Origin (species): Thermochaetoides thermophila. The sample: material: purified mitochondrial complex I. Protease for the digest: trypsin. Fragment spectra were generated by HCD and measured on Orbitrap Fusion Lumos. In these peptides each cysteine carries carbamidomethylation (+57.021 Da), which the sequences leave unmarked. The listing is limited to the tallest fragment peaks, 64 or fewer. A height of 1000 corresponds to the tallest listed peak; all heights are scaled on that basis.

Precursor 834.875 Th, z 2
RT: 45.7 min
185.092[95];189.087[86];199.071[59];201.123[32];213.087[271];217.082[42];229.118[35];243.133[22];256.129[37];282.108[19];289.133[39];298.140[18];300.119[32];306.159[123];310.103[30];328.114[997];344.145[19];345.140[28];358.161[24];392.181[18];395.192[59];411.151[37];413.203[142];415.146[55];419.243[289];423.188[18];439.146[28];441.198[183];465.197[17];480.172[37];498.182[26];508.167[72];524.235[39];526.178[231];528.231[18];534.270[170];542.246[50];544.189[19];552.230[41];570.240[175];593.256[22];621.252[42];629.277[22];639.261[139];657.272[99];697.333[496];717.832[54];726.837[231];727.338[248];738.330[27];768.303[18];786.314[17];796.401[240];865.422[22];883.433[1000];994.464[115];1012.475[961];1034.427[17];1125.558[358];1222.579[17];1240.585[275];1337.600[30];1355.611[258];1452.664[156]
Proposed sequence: ESPDDLESVYDIMR (prob. 99%)
Bond coverage: 11 of 13
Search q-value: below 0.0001
Fragment annotation: 883.43: y7, 328.11: int. PDD, 1012.48: y8, 697.33: y5, 1125.56: y9, 419.24: y3, 1240.59: y10, 213.09: int. PD, 1355.61: y11, 727.34: y12^2 13C, 796.40: y6, 726.84: y12^2, 526.18: b5-H2O, 441.20: int. PDDL, 570.24: int. PDDLE, 534.27: y4, 1452.66: y12, 639.26: b6-H2O, 306.16: y2, 994.46: y8-H2O, 657.27: b6, 185.09: int. SP, 189.09: a2, 199.07: b2-H2O, 415.15: int. SPDD, 717.83: y12-H2O^2, 217.08: b2, 289.13: y2-NH3, 411.15: b4-H2O, 229.12: int. DL, 201.12: int. DL-CO, 300.12: int. SPD, 1337.60: y11-H2O, 358.16: int. DLE, 243.13: int. LE, 629.28: a6, 865.42: y7-H2O, 282.11: int. SPD-H2O, 544.19: b5, 344.15: int. DDL, 392.18: int. YDI, 768.30: b7-H2O, 1222.58: y10-H2O, 465.20: int. SVYD, 786.31: b7